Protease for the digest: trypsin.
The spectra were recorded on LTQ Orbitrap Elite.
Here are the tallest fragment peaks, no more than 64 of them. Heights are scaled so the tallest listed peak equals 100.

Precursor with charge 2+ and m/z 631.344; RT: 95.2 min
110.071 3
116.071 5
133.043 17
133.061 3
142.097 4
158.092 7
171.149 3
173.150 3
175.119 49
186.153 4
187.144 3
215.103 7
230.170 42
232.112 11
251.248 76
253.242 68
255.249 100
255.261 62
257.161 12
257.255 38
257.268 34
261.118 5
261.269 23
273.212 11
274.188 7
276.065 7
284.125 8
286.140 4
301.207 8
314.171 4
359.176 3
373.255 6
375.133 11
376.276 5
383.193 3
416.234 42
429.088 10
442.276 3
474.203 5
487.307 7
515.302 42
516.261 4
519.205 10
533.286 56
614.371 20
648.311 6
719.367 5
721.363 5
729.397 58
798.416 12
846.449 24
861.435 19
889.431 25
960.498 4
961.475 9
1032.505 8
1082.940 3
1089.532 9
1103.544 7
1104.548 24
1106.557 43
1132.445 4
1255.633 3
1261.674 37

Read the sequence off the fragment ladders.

For the precursor at m/z 631.344 in charge state 2+, the neutral mass is 1260.673 Da.

y series, C-terminal residue first, counted from water plus a proton (19.018):
y1 175.119: +156.101 = R
y2 274.188: +99.069 = V
y3 373.255: +99.067 = V
y4 533.286: +160.031 = C(+57.02)
y5 648.311: +115.025 = D
y7 846.449: +198.138 = a mass that would fit V + V
y8 961.475: +115.026 = D
Last y ion to whole peptide (MH+): 300.21 = A with the terminal +229.16

Start at 1.007 (a proton) and follow the b series from the N-terminus:
b1 301.207: +300.200 = A with the terminal +229.16
b2 416.234: +115.027 = D
b3 515.302: +99.068 = V
b4 614.371: +99.069 = V
b5 729.397: +115.026 = D
b6 889.431: +160.034 = C(+57.02)
From the final b ion to the full peptide (MH+, water subtracted): 354.24 = an unresolved gap

So the match is (tmt)-ADVVDC(cam)VVR, and its mass works out to 1260.670 Da.

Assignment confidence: very strong, 99%
Marked peaks: 729.397 [b5], 533.286 [y4], 175.119 [y1], 515.302 [b3], 416.234 [b2], 230.170 [cleaved tag], 1261.674 [parent], 889.431 [b6], 846.449 [y7], 614.371 [b4], 861.435 [a6], 133.043 [imm. C(cam)], 257.161 [y2-NH3], 375.133 [internal-VDC(cam)], 273.212 [a1], 961.475 [y8], 301.207 [b1], 274.188 [y2], 158.092 [y1-NH3], 487.307 [a3], 373.255 [y3], 648.311 [y5], 474.203 [internal-VVDC(cam)], 516.261 [y4-NH3], 314.171 [internal-DVV], 359.176 [internal-C(cam)VV]